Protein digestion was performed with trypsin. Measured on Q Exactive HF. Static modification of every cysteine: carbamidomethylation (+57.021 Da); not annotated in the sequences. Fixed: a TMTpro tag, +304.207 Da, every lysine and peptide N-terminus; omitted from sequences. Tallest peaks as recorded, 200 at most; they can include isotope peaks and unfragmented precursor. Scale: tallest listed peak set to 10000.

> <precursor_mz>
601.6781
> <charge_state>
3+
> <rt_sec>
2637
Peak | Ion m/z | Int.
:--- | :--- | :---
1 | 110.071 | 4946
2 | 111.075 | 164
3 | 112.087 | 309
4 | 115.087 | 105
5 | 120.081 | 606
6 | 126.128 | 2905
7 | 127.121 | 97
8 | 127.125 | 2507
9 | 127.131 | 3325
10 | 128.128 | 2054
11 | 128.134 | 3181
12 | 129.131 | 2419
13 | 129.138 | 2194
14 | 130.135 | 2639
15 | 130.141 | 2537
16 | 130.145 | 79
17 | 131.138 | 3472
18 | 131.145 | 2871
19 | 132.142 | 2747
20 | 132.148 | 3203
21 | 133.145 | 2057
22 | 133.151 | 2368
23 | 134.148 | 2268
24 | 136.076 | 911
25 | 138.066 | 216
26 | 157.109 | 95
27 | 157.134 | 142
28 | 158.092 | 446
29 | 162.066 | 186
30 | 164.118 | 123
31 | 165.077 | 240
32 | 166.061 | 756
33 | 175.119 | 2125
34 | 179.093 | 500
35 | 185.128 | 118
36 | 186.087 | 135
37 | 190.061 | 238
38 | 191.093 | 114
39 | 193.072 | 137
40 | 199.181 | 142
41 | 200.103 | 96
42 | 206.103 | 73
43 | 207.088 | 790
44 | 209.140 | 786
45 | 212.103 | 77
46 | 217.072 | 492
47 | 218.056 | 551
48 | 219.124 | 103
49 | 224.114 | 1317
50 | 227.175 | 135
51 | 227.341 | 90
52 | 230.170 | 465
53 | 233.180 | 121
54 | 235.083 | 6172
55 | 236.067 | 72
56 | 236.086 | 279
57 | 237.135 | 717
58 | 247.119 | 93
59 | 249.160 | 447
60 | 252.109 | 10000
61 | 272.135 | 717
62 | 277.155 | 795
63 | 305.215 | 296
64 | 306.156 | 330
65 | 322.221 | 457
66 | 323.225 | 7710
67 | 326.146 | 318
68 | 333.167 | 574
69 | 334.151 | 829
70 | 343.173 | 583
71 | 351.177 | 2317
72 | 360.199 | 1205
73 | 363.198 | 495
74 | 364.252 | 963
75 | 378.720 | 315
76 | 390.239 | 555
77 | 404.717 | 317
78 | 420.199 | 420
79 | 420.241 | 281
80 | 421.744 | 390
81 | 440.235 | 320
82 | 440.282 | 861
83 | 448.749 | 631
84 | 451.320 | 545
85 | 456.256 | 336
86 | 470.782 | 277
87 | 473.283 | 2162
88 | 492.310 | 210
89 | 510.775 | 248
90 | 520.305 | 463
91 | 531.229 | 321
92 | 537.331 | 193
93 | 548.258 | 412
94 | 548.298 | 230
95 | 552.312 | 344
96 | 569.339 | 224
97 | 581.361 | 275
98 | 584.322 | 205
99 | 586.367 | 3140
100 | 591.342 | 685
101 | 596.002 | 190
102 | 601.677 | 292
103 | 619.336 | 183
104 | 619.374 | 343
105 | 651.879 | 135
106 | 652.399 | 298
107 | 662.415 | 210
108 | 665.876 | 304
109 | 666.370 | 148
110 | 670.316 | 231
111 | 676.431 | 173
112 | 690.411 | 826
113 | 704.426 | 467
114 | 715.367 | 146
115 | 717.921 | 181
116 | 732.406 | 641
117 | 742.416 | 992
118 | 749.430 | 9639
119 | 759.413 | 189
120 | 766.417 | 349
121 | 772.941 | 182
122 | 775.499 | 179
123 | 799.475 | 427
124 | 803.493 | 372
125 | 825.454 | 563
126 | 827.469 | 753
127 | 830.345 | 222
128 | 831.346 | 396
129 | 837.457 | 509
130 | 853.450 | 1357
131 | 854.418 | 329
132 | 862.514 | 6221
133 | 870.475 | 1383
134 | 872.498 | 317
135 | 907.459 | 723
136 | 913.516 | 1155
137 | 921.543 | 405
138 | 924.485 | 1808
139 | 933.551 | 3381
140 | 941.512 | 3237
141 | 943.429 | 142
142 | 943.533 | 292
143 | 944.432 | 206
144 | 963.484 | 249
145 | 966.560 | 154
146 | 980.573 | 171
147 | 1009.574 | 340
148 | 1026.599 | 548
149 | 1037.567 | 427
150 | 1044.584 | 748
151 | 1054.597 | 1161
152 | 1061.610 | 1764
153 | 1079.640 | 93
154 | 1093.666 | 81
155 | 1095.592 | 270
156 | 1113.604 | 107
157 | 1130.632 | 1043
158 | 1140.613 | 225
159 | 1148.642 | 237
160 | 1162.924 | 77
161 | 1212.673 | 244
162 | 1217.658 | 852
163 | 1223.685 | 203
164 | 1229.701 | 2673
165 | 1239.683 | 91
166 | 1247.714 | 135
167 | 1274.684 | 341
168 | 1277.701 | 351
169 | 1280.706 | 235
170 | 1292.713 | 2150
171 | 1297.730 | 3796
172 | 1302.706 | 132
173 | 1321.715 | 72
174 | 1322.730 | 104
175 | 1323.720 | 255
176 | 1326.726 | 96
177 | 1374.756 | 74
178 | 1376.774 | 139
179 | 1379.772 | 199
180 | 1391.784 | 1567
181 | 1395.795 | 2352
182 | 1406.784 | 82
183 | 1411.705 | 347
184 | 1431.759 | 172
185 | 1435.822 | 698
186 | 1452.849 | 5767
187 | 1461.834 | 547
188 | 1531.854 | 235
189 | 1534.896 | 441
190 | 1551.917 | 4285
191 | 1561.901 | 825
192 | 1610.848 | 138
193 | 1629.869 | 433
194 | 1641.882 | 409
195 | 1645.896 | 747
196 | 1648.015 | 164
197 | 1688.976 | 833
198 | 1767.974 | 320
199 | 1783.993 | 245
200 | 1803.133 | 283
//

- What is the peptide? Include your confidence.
  1) NHVSQAIYLLANR (confident)

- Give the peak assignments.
  110.071	imm(H)
111.075	imm(H) M+1
112.087	imm(R-17)
126.128	tag reporter
127.121	tag reporter
127.125	tag reporter
127.131	tag reporter
128.128	tag reporter
128.134	tag reporter
129.131	tag reporter
129.138	tag reporter
130.135	tag reporter
130.141	tag reporter
130.145	tag reporter
131.138	tag reporter
131.145	tag reporter
132.142	tag reporter
132.148	tag reporter
133.145	tag reporter
133.151	tag reporter
134.148	tag reporter
136.076	imm(Y)
157.109	y1-18
157.134	internal-AI-28
158.092	y1-17
175.119	y1
185.128	internal-AI
186.087	internal-AN
199.181	internal-LL-28
200.103	internal-QA
209.140	internal-HV-28
227.175	internal-LL
237.135	internal-HV
249.160	internal-IY-28
272.135	y2-17
277.155	internal-IY
305.215	intact tag
343.173	y3-17
360.199	y3
363.198	b4-17(2+)
390.239	internal-IYL
456.256	y4-17
473.283	y4
569.339	y5-17
586.367	y5
596.002	precursor-17(3+)
601.677	precursor(3+)
665.876	b9(2+)
732.406	y6-17
742.416	b4
749.430	y6
853.450	b5-17
862.514	y7
870.475	b5
913.516	a6
924.485	b6-17
933.551	y8
941.512	b6
1026.599	a7
1037.567	b7-17
1044.584	y9-17
1054.597	b7
1061.610	y9
1130.632	y10-18
1148.642	y10
1217.658	b8
1229.701	y11-18
1247.714	y11

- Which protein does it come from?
  Protein rogdi homolog (Rogdi, Q4V7D2), residues 118 to 130; it is shared, with other genes numbering 1.

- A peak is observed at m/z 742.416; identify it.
  The peak at m/z 742.416 comes from b4, that is, the first 4 residues (NHVS), charge 1+.